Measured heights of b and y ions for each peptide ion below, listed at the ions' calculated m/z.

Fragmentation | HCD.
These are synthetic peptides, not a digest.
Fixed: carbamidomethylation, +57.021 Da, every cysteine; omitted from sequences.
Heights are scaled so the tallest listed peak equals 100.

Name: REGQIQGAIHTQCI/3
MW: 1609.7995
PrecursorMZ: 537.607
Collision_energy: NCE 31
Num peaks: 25
132.102 14 y1
236.119 5 b4++
286.151 1 b2
292.133 16 y2
292.661 4 b5++
343.172 4 b3
356.690 3 b6++
385.201 4 b7++
471.231 100 b4
521.239 1 y4
545.791 11 b10++
584.315 42 b5
596.315 14 b11++
658.298 9 y5
660.344 20 b12++
712.374 7 b6
740.360 14 b13++
769.395 6 b7
771.382 6 y6
840.432 6 b8
842.419 3 y7
899.440 28 y8
953.516 10 b9
1027.499 1 y9
1090.575 1 b10

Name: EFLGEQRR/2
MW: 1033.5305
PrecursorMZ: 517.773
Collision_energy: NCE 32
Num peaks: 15
175.119 44 y1
277.118 50 b2
294.664 2 y4++
323.175 8 y5++
331.220 2 y2
379.717 28 y6++
390.202 4 b3
447.224 2 b4
453.251 100 y7++
459.279 18 y3
576.266 3 b5
588.321 3 y4
645.343 21 y5
758.427 13 y6
860.426 17 b7

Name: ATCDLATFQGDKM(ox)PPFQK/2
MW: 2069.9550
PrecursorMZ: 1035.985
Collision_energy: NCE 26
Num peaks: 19
147.113 5 y1
275.171 11 y2
448.150 17 b4
561.234 23 b5
616.345 100 y5
755.872 13 y13++
763.381 20 y6
812.414 39 y14++
880.387 17 b8
891.476 24 y7
949.942 14 y16++
962.932 20 b17++
1063.524 41 y9
1191.583 26 y10
1338.651 41 y11
1439.699 45 y12
1455.624 38 b13
1510.736 25 y13
1552.677 12 b14

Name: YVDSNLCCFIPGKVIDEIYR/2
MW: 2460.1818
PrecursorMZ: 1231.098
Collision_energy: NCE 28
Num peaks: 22
175.119 10 y1
263.139 1 b2
338.182 7 y2
378.166 4 b3
451.266 5 y3
579.241 2 b5
580.309 33 y4
692.325 8 b6
695.336 9 y5
808.420 11 y6
852.356 4 b7
907.488 13 y7
1012.386 2 b8
1035.583 2 y8
1042.519 6 y17++
1092.605 5 y9
1159.455 7 b9
1189.658 100 y10
1272.539 11 b10
1302.742 10 y11
1449.810 4 y12
1882.955 2 y15

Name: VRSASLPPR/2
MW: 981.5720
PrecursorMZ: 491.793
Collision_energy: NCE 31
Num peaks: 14
175.119 89 y1
256.177 15 b2
272.172 3 y2
343.209 3 b3
356.211 8 b7++
369.224 37 y3
442.259 10 y8++
501.278 12 b5
569.341 21 y5
614.362 100 b6
640.378 19 y6
711.415 8 b7
727.410 87 y7
808.468 12 b8

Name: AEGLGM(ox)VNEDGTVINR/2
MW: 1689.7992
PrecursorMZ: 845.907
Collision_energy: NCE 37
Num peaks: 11
175.119 59 y1
201.087 48 b2
258.108 76 b3
289.162 35 y2
402.246 41 y3
501.314 18 y4
659.383 100 y6
774.410 33 y7
903.453 30 y8
1017.496 56 y9
1116.564 26 y10

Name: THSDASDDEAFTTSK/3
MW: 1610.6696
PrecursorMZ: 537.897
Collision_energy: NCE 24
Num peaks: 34
147.113 10 y1
234.145 9 y2
239.114 10 b2
256.609 2 b5++
292.158 14 y5++
300.125 2 b6++
326.146 2 b3
327.676 5 y6++
335.193 15 y3
357.638 5 b7++
392.198 2 y7++
415.152 14 b8++
436.240 51 y4
441.173 6 b4
449.711 3 y8++
479.673 21 b9++
507.225 3 y9++
512.210 30 b5
515.191 8 b10++
550.741 1 y10++
583.309 100 y5
588.726 1 b11++
599.242 24 b6
639.249 3 b12++
654.346 91 y6
714.269 35 b7
783.388 22 y7
829.296 48 b8
898.415 12 y8
958.338 34 b9
1013.442 3 y9
1029.376 16 b10
1100.474 1 y10
1176.444 1 b11

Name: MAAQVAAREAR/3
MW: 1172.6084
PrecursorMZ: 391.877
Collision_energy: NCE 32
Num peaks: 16
175.119 14 y1
203.085 10 b2
246.156 32 y2
266.154 1 y4++
274.122 1 b3
301.672 1 y5++
337.191 6 y6++
375.199 3 y3
386.725 12 y7++
450.754 17 y8++
486.273 76 y9++
521.791 100 y10++
602.337 1 y5
673.374 3 y6
772.442 3 y7
799.424 1 b8

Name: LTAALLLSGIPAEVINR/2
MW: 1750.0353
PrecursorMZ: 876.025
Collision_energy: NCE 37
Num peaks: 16
175.119 25 y1
215.139 12 b2
286.176 11 b3
289.162 8 y2
357.213 51 b4
402.246 5 y3
470.297 32 b5
501.314 19 y4
583.381 9 b6
798.447 100 y7
911.531 12 y8
968.552 58 y9
1055.584 96 y10
1168.668 83 y11
1281.753 45 y12
1394.837 11 y13

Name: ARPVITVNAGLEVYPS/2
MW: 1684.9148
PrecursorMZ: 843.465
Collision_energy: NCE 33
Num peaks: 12
203.103 100 y2
366.166 10 y3
461.777 14 b9++
490.288 17 b10++
537.351 6 b5
546.830 8 b11++
611.351 9 b12++
979.568 21 b10
1092.652 9 b11
1221.695 35 b12
1320.763 25 b13
1483.827 15 b14